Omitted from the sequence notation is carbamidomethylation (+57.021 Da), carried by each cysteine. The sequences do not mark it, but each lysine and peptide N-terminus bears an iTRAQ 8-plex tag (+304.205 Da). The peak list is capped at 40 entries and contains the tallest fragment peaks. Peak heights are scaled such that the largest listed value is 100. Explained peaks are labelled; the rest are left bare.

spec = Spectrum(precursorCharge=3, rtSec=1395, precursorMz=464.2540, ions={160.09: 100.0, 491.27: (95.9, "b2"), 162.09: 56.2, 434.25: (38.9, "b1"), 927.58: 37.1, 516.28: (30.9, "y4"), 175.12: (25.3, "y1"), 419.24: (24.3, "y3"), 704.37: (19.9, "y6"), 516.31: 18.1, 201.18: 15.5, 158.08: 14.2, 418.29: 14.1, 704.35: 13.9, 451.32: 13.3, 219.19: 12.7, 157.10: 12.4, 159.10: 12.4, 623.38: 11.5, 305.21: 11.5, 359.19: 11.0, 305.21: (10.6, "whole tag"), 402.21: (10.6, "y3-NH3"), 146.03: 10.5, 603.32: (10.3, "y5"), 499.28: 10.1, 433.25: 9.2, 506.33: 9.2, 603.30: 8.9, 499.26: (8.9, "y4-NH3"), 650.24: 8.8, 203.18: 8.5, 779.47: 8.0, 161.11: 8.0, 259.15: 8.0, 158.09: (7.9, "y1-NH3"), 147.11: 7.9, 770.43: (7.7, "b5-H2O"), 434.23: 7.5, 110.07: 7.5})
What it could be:
#1 EGPVTSPPFR (secure)
PTMs: only the fixed ones
Chemical formula: C56[13C]7H99N16[15N]O18
Calculated monoisotopic mass: 1389.7559 Da
Precursor mass error: -11.3 ppm
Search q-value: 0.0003
Protein's organism: Mus musculus
Measured neutral mass: 1389.740 Da
Order not fixed by the main ion series: P3-V4, P8-F9

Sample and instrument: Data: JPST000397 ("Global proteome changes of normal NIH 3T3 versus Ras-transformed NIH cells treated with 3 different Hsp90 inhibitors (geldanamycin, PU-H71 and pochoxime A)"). The sample under study is from Mus musculus. An isogenic pair of normal and Ras-transformed NIH-3T3 mouse fibroblasts was used to test how three chemically different Hsp90 inhibitors (geldanamycin, PU-H71, pochoxime A) change the proteome, and whether transformed cells are more sensitive. Cells were treated at IC25 doses or with DMSO for 24 h, and the eight conditions were multiplexed with iTRAQ 8-plex in three biological experiments, each fractionated before LC-MS/MS. Recorded for this sample: material: cultured fibroblast cells; time: 24 h treatment; medium: DMEM with 10% fetal bovine serum; mixed in run: normal NIH-3T3 and Ras-transformed NIH-3T3 cells treated with vehicle (DMSO), geldanamycin, PU-H71 or pochoxime A. Peptides were produced with trypsin as the protease. Recorded on TripleTOF 5600.